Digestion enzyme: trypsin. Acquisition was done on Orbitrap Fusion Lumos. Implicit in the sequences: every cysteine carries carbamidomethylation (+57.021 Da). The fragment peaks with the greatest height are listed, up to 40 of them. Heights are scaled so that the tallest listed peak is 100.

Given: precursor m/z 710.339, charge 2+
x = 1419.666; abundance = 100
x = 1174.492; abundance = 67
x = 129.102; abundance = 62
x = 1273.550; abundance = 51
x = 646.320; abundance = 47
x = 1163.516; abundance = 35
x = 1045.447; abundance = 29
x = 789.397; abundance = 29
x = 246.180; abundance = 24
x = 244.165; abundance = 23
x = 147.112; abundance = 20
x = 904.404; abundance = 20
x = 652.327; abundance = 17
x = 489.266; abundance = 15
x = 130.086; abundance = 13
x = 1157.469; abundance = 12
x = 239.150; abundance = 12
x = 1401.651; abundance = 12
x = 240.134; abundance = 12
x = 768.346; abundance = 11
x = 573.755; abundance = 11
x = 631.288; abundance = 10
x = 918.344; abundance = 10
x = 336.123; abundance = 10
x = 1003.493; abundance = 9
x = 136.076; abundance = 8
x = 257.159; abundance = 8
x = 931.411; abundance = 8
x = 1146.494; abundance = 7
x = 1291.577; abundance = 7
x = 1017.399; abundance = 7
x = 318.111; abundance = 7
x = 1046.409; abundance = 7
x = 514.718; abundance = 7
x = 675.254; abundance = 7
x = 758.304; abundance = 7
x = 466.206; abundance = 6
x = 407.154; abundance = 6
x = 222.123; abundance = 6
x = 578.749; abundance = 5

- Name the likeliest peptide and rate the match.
  KQCVDHYNEVK, probability 0.99

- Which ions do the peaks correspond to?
  y1-H2O 129.102 | y1-NH3 130.086 | imm. Y 136.076 | y1 147.112 | b2-H2O 239.150 | b2-NH3 240.134 | y2 246.180 | b2 257.159 | int YNE 407.154 | b7++ 466.206 | y4 489.266 | b8-NH3++ 514.718 | y9-NH3++ 573.755 | b9-H2O++ 578.749 | b5 631.288 | y5 652.327 | b6 768.346 | y6 789.397 | y7 904.404 | b7 931.411 | y8 1003.493 | b8 1045.447 | y9-NH3 1146.494 | b9-NH3 1157.469 | y9 1163.516 | b9 1174.492 | b10 1273.550 | y10 1291.577 | precursor 1419.666

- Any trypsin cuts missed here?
  Uncut after K1; total 1.